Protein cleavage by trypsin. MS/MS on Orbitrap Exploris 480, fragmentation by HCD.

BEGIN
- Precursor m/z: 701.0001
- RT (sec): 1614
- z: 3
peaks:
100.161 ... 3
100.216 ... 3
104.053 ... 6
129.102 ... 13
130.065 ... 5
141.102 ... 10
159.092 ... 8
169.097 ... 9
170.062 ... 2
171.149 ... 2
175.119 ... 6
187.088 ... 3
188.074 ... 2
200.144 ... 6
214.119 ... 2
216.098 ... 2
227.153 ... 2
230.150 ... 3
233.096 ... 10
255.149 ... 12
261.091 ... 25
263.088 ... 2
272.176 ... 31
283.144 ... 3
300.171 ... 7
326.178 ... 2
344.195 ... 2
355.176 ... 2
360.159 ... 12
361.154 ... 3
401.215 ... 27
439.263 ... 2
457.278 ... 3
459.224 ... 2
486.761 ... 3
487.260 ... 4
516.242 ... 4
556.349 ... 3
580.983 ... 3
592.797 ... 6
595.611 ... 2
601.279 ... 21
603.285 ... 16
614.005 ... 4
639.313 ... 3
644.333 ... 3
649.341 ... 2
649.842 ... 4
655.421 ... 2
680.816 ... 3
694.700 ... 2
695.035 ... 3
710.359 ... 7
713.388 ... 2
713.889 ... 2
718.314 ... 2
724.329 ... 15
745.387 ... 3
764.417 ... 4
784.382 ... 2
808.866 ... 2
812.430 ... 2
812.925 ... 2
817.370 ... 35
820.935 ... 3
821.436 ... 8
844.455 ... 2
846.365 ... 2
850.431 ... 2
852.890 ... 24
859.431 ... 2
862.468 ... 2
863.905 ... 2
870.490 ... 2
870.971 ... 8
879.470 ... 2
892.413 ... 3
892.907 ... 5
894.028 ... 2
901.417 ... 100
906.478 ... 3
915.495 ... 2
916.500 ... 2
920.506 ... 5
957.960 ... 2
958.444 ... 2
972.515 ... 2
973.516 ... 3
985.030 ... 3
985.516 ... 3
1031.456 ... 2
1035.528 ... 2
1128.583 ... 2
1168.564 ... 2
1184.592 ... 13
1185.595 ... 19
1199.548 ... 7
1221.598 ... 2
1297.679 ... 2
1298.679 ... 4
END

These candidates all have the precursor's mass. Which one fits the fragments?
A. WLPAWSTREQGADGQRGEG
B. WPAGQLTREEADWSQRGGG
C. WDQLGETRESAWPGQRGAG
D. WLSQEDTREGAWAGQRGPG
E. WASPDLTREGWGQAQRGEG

A
Counting the matched b and y ions gives 10 for A, 3 for B, 1 for C, 3 for D and 1 for E.

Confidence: 0.99
Labelled peaks: 603.285 y6, 718.314 y7, 846.365 y9, 680.816 y13^2+, 724.329 y14^2+, 817.370 y15^2+, 852.890 y16^2+, 901.417 y17^2+, 601.279 y17^3+, 957.960 y18^2+, 300.171 b2, 808.866 y15-NH3^2+, 892.413 y17-H2O^2+, 892.907 y17-NH3^2+, 272.176 a2, 355.176 int. PAW, 159.092 imm. W